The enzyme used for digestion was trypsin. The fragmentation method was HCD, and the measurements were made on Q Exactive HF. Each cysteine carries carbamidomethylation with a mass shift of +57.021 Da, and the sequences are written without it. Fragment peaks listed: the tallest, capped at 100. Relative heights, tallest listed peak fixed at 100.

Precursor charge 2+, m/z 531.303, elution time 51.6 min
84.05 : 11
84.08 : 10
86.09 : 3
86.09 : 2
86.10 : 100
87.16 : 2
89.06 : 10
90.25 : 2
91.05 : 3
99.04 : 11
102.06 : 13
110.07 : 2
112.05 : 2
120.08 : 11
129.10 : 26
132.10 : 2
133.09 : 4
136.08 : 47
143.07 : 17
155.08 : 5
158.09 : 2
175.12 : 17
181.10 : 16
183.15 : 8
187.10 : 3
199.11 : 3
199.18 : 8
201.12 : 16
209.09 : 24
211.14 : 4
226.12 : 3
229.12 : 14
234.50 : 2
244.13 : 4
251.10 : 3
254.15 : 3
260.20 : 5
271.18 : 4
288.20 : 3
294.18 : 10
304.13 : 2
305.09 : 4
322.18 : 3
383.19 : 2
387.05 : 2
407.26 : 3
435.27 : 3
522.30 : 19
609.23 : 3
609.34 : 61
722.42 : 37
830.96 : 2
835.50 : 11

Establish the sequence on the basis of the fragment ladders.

Given a precursor m/z of 531.303 and a charge of 2+, the neutral mass equals 1060.591 Da.

For the y series, read from the C-terminus and start from water plus a proton (19.018):
y1 175.12: +156.10 = R
y2 288.20: +113.08 = L/I
y3 435.27: +147.07 = F
y4 522.30: +87.03 = S
y5 609.34: +87.04 = S
y6 722.42: +113.08 = L/I
y7 835.50: +113.08 = L/I
Going from the last y ion to the whole peptide (MH+): 226.10 = a gap that may be E + P (this step gives no order)

Sequence with mass gaps: [gap 226.10]LLSSFLR. L = Leu or Ile.

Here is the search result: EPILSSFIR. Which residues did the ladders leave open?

226.10 Da is EP, whose residues add up to 226.095.
Whole peptide: calculated 1060.592 Da, measured 1060.591.

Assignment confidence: 0.99
Peak annotations: 84.05 (imm E-H2O), 86.10 (imm L/I), 102.06 (a1), 120.08 (imm F), 158.09 (y1-NH3), 175.12 (y1), 183.15 (int. PI-CO), 199.11 (a2), 201.12 (int. LS), 209.09 (b2-H2O), 211.14 (int. PI), 271.18 (y2-NH3), 288.20 (y2), 322.18 (b3-H2O), 435.27 (y3), 522.30 (y4), 609.34 (y5), 722.42 (y6), 835.50 (y7)